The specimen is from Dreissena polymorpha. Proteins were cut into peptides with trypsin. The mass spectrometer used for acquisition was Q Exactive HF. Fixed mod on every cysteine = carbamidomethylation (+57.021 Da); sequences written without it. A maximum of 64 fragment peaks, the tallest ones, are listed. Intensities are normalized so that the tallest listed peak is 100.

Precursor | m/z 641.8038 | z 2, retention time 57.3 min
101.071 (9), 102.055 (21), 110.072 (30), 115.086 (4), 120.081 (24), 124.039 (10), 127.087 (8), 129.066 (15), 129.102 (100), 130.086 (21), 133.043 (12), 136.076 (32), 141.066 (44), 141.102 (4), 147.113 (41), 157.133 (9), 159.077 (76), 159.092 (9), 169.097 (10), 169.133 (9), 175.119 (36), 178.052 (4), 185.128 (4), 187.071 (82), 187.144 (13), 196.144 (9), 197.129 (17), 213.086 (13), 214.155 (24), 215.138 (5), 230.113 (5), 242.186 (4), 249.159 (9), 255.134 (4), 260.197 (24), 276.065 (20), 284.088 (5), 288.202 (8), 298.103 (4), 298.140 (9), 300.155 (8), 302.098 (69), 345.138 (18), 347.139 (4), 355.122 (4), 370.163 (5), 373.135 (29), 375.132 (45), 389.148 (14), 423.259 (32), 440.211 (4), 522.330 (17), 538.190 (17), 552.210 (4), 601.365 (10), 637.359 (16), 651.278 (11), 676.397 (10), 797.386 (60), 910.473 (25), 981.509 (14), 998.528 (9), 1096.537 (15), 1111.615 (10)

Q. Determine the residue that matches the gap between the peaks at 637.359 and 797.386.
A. gap=160.027; residue=cysteine (C) with carbamidomethylation; residue mass=160.031

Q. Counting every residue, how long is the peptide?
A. Residues: 11.

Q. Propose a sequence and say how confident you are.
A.
#1 GEDAICDVYLK, 99%

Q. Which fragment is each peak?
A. 147.113 [y1]; 260.197 [y2]; 423.259 [y3]; 522.330 [y4]; 637.359 [y5]; 797.386 [y6]; 910.473 [y7]; 981.509 [y8]; 1096.537 [y9]; 187.071 [b2]; 302.098 [b3]; 373.135 [b4]; 129.102 [y1-H2O]; 130.086 [y1-NH3]; 242.186 [y2-H2O]; 284.088 [b3-H2O]; 355.122 [b4-H2O]; 159.077 [a2]; 345.138 [a4]; 157.133 [int. AI-CO]; 185.128 [int. AI]; 276.065 [int. CD]; 300.155 [int. DAI]; 375.132 [int. CDV]; 389.148 [int. ICD]; 102.055 [imm. E]; 133.043 [imm. C(cam)]; 136.076 [imm. Y]

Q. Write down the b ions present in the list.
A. b2, b3 and b4.

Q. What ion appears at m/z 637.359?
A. The ion observed at m/z 637.359 is y5. It represents the last 5 residues (DVYLK), charge 1+.